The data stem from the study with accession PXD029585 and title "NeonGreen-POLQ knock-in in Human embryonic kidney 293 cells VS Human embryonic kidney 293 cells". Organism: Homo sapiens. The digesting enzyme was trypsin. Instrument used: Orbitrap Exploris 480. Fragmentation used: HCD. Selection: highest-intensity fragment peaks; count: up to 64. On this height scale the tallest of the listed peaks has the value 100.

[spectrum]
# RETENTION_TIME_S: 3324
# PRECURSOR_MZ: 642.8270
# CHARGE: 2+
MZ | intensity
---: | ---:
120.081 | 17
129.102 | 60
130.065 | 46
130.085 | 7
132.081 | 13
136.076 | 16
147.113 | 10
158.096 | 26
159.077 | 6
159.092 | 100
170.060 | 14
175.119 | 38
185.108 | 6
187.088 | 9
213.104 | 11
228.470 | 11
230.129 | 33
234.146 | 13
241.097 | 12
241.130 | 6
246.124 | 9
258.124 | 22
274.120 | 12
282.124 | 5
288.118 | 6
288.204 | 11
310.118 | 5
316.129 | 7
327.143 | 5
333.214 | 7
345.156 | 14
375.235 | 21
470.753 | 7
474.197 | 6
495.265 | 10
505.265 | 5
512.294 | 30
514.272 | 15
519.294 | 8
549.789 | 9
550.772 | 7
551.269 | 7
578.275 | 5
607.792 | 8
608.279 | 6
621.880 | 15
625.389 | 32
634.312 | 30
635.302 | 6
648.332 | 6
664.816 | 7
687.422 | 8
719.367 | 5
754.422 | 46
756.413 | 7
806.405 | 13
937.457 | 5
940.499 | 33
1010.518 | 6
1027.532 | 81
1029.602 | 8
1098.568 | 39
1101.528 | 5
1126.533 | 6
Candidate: WASWELHSLR (0.99)
Precursor mass error: -1.3 ppm | Intensity explained: 55% | Cleavages seen: 8 of 9 | Protein match: Zinc finger protein 24 (ZNF24, P17028) | Residues: 178-187 | Organism: Homo sapiens | Neutral mass: 1283.639 Da
Ions assigned: 175.119 is y1 | 288.204 is y2 | 375.235 is y3 | 512.294 is y4 | 754.422 is y6 | 940.499 is y7 | 470.753 is y7++ | 1027.532 is y8 | 514.272 is y8++ | 1098.568 is y9 | 549.789 is y9++ | 258.124 is b2 | 345.156 is b3 | 495.265 is y4-NH3 | 505.265 is y8-H2O++ | 327.143 is b3-H2O | 230.129 is a2 | 634.312 is precursor-NH3++ | 159.077 is int(AS) | 246.124 is int(SW-CO) | 274.120 is int(SW) | 316.129 is int(WE) | 474.197 is int(ASWE) | 159.092 is imm. W